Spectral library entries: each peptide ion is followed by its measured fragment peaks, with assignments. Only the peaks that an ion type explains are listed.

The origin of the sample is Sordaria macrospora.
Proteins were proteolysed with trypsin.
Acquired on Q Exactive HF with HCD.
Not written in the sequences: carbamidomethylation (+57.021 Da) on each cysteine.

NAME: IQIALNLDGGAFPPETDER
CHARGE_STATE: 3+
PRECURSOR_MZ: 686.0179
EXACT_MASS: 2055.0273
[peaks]
(175.119 17) = y1
(225.123 5) = b2-NH3
(227.103 5) = internal-PE
(228.134 6) = internal-LN
(230.078 4) = internal-DGG
(242.151 25) = b2
(245.128 4) = internal-FP
(304.162 48) = y2
(355.236 5) = b3
(426.270 8) = b4
(539.360 6) = b5
(636.370 5) = b6-NH3
(649.284 5) = y5
(653.401 6) = b6
(746.334 60) = y6
(843.388 100) = y7
ID confidence: 99%

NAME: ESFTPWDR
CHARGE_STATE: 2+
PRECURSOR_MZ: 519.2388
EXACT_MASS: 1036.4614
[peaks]
(74.061 6) = immonium T
(84.045 3) = immonium E-H2O
(102.056 8) = a1
(120.081 100) = immonium F
(175.119 31) = y1
(189.088 12) = a2
(199.072 11) = b2-H2O
(217.082 3) = b2
(221.129 12) = internal-FT-CO
(249.124 11) = internal-FT
(256.144 2) = internal-PW-CO
(284.139 4) = internal-PW
(287.143 2) = y4²⁺
(290.147 4) = y2
(346.140 4) = b3-H2O
(399.166 3) = internal-PWD
(447.188 10) = b4-H2O
(476.227 17) = y3
(556.253 9) = y4-NH3
(573.279 97) = y4
(674.330 16) = y5
(821.392 7) = y6
ID confidence: 99%

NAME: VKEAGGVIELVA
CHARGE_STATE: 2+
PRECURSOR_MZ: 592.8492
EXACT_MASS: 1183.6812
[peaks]
(84.045 12) = immonium E-H2O
(84.082 19) = immonium K-NH3
(86.097 100) = immonium L/I
(102.056 18) = immonium E
(189.124 22) = y2
(228.172 5) = b2
(357.216 4) = b3
(428.251 3) = b4
(542.296 4) = b6
(641.366 28) = b7
(754.445 18) = b8
(865.477 3) = b9-H2O
(883.492 40) = b9
ID confidence: 99%

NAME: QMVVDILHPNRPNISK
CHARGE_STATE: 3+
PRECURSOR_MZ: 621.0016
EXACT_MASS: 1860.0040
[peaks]
(129.102 11) = y1-H2O
(147.113 8) = y1
(234.146 3) = y2
(314.172 11) = internal-VVD
(328.189 8) = internal-VDI
(364.234 3) = internal-ILH
(427.254 3) = internal-VVDI
(463.264 13) = y8²⁺
(479.261 8) = internal-DILH
(522.786 4) = y9-H2O²⁺
(531.795 28) = y9²⁺
(558.326 4) = y5
(578.327 7) = y15³⁺
(644.877 7) = y11²⁺
(702.393 28) = y12²⁺
(751.927 23) = y13²⁺
(801.463 15) = y14²⁺
(811.438 3) = y7-NH3
(908.497 8) = y8-NH3
(925.522 100) = y8
(1062.580 21) = y9
ID confidence: 90%

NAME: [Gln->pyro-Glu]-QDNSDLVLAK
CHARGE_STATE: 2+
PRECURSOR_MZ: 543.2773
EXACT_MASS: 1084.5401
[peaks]
(84.045 24) = a1
(84.082 46) = immonium K-NH3
(86.097 67) = immonium L/I
(87.056 20) = immonium N
(88.040 6) = immonium D
(129.103 53) = y1-H2O
(130.087 40) = y1-NH3
(147.113 92) = y1
(185.165 29) = internal-LV-CO
(199.071 8) = a2
(200.140 19) = y2-H2O
(201.124 7) = y2-NH3
(209.054 6) = b2-H2O
(213.161 26) = internal-LV
(218.150 100) = y2
(227.068 29) = b2
(229.119 4) = internal-DL
(316.151 7) = internal-SDL
(323.101 5) = b3-H2O
(326.243 4) = internal-LVL
(328.187 18) = internal-DLV
(331.234 95) = y3
(341.110 37) = b3
(410.131 16) = b4-H2O
(428.143 15) = b4
(430.304 34) = y4
(525.157 22) = b5-H2O
(526.142 30) = b5-NH3
(639.226 5) = b6-NH3
(656.248 6) = b6
(658.416 22) = y6
(745.447 18) = y7
ID confidence: 99%